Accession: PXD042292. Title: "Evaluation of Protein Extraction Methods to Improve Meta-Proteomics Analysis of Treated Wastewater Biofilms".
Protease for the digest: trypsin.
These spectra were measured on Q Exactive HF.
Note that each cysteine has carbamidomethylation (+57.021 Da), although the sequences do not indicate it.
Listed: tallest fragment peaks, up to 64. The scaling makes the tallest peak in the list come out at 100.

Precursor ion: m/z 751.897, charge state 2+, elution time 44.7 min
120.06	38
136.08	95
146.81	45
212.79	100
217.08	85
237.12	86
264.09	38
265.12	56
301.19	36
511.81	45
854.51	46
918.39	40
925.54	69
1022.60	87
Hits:
  YTDTPAGAALVAAGPK	90%
Elemental formula: C67H107N17O22; Calculated monoisotopic mass: 1501.7777 Da; Share of listed intensity explained: 70%; Cleavages seen: 5 of 15; Source protein: Phosphoenolpyruvate carboxykinase (ATP) (pckA, Q8X733)
Fragment annotation: 136.08 is immonium Y, 217.08 is internal TD, 237.12 is a2, 265.12 is b2, 301.19 is y3, 511.81 is y12 2+, 854.51 is y10, 925.54 is y11, 1022.60 is y12